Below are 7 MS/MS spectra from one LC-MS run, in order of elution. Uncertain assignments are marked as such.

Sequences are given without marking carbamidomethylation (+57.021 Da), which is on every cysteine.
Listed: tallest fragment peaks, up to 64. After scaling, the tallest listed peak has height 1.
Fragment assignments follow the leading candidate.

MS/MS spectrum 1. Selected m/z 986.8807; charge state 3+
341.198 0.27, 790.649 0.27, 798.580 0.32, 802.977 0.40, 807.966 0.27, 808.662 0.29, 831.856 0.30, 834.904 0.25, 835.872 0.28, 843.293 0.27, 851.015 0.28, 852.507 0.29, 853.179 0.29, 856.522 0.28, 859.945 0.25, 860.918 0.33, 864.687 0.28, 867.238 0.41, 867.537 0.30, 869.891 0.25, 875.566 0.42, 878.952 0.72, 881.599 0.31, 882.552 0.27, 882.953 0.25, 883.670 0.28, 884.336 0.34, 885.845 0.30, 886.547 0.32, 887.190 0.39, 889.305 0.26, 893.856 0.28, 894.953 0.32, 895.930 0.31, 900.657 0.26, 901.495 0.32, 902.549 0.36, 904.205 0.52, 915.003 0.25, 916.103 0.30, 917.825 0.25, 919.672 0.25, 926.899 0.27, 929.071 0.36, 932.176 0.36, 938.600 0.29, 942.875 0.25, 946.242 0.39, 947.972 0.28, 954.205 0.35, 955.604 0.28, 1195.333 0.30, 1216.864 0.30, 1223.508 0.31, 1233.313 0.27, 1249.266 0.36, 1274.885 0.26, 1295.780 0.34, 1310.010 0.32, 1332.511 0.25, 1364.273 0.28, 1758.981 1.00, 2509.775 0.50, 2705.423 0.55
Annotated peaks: none
Best match: not identified

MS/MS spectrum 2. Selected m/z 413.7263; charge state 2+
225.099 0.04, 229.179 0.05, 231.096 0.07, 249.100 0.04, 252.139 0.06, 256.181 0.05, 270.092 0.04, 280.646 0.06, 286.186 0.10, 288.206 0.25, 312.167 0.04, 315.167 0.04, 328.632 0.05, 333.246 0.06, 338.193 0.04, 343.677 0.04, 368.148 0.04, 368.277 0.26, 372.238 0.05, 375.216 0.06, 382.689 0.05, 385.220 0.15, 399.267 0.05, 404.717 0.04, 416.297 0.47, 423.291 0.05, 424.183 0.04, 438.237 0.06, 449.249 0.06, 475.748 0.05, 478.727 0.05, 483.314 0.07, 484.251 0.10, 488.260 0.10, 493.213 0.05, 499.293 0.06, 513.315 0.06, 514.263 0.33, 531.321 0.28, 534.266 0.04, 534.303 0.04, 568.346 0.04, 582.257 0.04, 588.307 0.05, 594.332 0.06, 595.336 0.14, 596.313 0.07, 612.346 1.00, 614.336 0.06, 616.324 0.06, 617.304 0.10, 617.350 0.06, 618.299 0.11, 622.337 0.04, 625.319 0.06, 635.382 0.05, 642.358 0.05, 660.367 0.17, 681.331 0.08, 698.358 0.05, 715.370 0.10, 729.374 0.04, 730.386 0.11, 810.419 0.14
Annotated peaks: none
Best match: no peptide assigned

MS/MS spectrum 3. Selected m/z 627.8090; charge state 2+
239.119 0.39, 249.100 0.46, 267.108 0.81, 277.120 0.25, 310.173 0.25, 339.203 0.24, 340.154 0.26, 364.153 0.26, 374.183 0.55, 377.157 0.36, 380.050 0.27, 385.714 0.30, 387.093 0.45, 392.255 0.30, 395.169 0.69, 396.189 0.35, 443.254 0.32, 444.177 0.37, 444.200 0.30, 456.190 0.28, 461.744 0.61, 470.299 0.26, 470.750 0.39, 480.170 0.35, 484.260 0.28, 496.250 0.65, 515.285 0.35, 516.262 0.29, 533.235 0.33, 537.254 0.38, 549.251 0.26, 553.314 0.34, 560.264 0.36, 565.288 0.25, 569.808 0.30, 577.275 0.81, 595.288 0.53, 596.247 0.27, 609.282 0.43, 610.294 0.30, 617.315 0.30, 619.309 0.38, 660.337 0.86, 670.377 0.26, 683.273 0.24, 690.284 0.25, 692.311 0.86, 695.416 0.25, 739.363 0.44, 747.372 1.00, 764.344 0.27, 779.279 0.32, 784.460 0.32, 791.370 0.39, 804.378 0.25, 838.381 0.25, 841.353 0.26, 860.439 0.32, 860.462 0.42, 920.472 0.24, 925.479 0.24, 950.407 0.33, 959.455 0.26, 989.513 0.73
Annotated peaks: 660.337 y6; 747.372 y7; 374.183 y7++; 860.462 y8; 267.108 b2; 395.169 b3; 595.288 b5; 249.100 b2-H2O; 377.157 b3-H2O; 577.275 b5-H2O
Best match: EHQISPGDFPK, probability 0.50; else anything else, probability 0.50

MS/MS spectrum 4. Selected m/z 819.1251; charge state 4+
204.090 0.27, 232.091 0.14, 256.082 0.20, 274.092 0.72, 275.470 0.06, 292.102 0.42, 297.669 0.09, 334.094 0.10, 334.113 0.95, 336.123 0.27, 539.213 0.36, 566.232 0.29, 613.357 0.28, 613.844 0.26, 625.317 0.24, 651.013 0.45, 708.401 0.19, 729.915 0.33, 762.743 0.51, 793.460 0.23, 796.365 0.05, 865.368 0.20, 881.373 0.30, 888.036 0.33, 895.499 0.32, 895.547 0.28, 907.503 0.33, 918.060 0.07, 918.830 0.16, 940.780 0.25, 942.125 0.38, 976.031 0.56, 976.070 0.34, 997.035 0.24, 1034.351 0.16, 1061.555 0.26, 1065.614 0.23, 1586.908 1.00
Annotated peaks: none
Best match: no peptide assigned

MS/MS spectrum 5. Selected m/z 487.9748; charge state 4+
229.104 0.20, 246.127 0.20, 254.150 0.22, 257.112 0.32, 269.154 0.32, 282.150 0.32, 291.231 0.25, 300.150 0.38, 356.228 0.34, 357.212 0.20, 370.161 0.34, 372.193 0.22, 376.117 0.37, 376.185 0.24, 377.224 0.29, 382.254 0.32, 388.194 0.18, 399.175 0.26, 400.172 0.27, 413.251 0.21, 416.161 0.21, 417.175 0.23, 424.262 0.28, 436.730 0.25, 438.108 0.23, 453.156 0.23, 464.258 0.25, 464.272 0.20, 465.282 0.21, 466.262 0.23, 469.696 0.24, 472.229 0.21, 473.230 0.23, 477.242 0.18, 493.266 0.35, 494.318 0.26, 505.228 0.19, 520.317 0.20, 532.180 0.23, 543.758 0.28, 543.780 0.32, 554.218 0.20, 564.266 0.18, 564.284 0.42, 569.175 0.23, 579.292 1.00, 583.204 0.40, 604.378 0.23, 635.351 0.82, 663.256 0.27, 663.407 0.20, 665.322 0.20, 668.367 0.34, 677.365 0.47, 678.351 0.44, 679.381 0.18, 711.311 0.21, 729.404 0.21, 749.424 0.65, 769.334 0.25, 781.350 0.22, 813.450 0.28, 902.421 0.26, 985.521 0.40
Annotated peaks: none
Best match: unknown

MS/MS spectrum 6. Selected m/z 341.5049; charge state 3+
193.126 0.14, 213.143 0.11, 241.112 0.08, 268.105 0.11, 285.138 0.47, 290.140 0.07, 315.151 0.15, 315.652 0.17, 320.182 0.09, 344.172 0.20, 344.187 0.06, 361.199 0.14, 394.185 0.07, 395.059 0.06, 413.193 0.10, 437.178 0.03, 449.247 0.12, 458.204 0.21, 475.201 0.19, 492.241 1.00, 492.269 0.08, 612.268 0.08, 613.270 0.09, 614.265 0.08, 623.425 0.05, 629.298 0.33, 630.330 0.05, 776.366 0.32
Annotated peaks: 361.199 y2; 492.241 y3; 629.298 y4; 315.151 y4++; 776.366 y5; 344.172 y2-NH3; 612.268 y4-NH3
Best match: FVFHMWR, probability 0.90
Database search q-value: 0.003

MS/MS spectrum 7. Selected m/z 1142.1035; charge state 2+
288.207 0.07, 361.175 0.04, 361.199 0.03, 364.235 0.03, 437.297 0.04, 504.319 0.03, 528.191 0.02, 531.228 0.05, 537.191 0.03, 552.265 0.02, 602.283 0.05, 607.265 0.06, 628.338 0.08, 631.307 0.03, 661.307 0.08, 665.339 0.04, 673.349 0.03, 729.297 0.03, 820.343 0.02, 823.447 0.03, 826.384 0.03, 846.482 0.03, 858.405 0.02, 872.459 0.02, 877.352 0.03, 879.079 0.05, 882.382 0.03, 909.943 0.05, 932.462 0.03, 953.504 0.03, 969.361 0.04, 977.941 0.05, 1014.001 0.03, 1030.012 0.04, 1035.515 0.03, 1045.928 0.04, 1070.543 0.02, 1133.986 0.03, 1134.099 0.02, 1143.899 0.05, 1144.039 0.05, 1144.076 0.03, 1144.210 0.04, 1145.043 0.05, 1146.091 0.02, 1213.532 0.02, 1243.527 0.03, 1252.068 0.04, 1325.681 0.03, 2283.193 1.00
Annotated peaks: none
Best match: no peptide assigned

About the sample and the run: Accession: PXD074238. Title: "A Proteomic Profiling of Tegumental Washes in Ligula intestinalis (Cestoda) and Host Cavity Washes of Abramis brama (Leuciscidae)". Experimental condition: extract: PBS wash with protease inhibitors. The protease here was trypsin. The mass spectrometer used for acquisition was timsTOF Pro.